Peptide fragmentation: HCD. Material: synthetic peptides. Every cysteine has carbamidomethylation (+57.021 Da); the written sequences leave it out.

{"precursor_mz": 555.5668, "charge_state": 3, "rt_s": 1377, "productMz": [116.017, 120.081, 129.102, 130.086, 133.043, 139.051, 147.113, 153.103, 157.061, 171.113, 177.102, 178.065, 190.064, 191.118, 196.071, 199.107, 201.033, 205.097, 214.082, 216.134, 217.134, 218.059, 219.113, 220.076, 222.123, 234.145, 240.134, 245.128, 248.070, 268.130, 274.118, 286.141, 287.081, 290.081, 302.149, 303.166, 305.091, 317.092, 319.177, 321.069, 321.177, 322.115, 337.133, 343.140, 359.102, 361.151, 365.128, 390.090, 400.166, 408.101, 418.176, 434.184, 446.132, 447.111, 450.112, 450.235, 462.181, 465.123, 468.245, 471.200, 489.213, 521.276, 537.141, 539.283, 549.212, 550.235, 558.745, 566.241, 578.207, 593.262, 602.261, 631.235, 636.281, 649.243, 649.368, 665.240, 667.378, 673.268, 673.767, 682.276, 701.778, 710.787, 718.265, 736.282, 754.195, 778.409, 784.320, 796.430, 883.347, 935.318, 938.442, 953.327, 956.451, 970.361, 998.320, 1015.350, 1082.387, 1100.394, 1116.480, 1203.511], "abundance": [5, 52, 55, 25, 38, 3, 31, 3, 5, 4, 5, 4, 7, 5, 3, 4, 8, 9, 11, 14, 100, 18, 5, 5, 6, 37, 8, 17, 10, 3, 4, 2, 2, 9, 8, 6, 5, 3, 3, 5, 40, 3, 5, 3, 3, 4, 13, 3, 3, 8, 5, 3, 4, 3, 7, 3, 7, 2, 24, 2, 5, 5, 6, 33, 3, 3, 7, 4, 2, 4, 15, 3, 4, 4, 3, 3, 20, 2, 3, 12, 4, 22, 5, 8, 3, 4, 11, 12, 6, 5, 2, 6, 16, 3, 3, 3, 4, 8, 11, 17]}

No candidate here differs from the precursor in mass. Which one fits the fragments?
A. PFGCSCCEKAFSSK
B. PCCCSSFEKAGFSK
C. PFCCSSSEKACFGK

A, that is, PFGCSCCEKAFSSK. Totals of matched b and y ions: 19 for A, 3 for B and 4 for C.

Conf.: almost certain, 99%
Ions assigned: 120.081 is Imm-F; 129.102 is y1-H2O; 130.086 is y1-NH3; 133.043 is Imm-C(cam); 147.113 is y1; 177.102 is int(FG-CO); 190.064 is int(GC-CO); 191.118 is int(AF-CO); 205.097 is int(FG); 216.134 is y2-H2O; 217.134 is a2; 218.059 is int(GC); 219.113 is int(AF); 220.076 is int(CS-CO); 234.145 is y2; 245.128 is b2; 248.070 is int(CS); 287.081 is int(GCS-H2O); 290.081 is int(CE); 302.149 is b3; 303.166 is y3-H2O; 305.091 is int(GCS); 321.069 is int(CC); 321.177 is y3; 365.128 is int(FGC); 390.090 is int(CSC-H2O); 400.166 is int(CEK-H2O); 408.101 is int(CSC); 418.176 is int(CEK); 434.184 is a4; 450.112 is int(CCE); 450.235 is y4-H2O; 462.181 is b4; 465.123 is int(GCSC); 468.245 is y4; 489.213 is int(CEKA); 521.276 is y5-H2O; 537.141 is int(SCCE); 539.283 is y5; 549.212 is b5; 550.235 is y9-NH3(2+); 558.745 is y9(2+); 578.207 is int(CCEK); 602.261 is y10(2+); 649.368 is y6-H2O; 667.378 is y6; 673.268 is y11-H2O(2+); 673.767 is y11-NH3(2+); 682.276 is y11(2+); 701.778 is y12-H2O(2+); 710.787 is y12(2+); 778.409 is y7-H2O; 784.320 is y13(2+); 938.442 is y8-H2O; 956.451 is y8; 998.320 is b8; 1116.480 is y9; 1203.511 is y10